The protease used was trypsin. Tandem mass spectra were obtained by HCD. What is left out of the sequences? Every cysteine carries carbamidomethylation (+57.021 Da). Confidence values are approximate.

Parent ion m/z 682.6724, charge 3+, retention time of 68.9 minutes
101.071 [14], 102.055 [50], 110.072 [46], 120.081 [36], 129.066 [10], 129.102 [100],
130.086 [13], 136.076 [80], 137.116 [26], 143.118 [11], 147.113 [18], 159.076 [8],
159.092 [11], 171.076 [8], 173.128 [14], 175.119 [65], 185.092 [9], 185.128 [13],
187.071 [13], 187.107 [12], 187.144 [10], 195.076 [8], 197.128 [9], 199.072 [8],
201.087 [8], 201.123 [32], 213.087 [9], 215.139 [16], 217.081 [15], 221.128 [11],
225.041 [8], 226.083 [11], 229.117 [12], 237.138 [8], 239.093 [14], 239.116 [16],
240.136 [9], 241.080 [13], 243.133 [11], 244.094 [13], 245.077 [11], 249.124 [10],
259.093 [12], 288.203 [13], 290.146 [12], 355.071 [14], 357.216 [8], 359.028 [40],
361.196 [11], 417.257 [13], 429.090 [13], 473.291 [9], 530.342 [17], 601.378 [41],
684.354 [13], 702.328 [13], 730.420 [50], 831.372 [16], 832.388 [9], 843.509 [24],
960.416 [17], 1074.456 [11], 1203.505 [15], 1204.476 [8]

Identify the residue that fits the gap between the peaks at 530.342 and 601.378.
A residue mass of 71.037, that of alanine (A), matches the observed gap of 71.036.

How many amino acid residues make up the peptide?
Residues: 17.

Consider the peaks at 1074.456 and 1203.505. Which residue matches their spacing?
That is a gap of 129.049, so it matches glutamate (E) (residue mass 129.043).

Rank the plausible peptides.
KIDSEEEENELEAINRK (prob. 0.99)

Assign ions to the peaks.
102.06 immonium E, 129.10 y1-H2O, 130.09 y1-NH3, 147.11 y1, 357.22 b3, 417.26 y3, 530.34 y4, 601.38 y5, 702.33 b6, 730.42 y6, 831.37 b7, 843.51 y7, 960.42 b8, 1074.46 b9, 1203.51 b10

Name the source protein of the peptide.
Kinesin-like protein KIF13A (KIF13A, Q9H1H9), residues 1526 to 1542.

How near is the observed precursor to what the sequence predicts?
Using the theoretical m/z of 682.6710, one obtains an error of +2.0 ppm.

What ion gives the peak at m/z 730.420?
The ion observed at m/z 730.420 is y6. It represents the last 6 residues (EAINRK), charge 1+.